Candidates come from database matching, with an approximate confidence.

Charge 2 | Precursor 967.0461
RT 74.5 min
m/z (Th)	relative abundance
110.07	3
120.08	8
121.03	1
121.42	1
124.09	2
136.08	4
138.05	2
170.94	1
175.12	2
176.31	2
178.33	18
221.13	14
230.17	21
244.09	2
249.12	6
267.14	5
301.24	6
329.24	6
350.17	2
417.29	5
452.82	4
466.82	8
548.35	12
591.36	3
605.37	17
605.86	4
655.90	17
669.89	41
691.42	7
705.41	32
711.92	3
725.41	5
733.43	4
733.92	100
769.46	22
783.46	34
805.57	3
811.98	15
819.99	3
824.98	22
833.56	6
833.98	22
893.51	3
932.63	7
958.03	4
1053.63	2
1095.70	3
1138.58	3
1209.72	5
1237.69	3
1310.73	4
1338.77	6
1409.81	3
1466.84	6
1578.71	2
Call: (+229.16)-VFK(+229.16)VYNEAGVTFT [firm]
Elemental formula: C86[13C]8H143N17[15N]2O24
Theoretical neutral mass: 1932.0762 Da
Precursor mass error: +0.7 ppm
Protein match: Glutamate dehydrogenase 1, mitochondrial (GLUD1, P00367)
Location: 546-558
Taxon: Homo sapiens
Precursor neutral mass: 1932.078 Da
Residues the ladder does not order: F2-K3, F12-T13
Ion assignments:
120.08 → imm F
136.08 → imm Y
230.17 → whole tag
244.09 → int NE
249.12 → y2-H2O
267.14 → y2
301.24 → a1
329.24 → b1
350.17 → y3-H2O
605.37 → b6²⁺
669.89 → b7²⁺
705.41 → b8²⁺
725.41 → b9-NH3²⁺
733.92 → b9²⁺
783.46 → b10²⁺
805.57 → a3
824.98 → b11-H2O²⁺
833.56 → b3
833.98 → b11²⁺
932.63 → b4
958.03 → precursor-H2O²⁺
1095.70 → b5
1409.81 → b8
1466.84 → b9

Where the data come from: Organism: Homo sapiens. Experimental condition: material: cultured cells. Proteins were digested with trypsin. Recorded with HCD fragmentation (instrument: Orbitrap Fusion Lumos).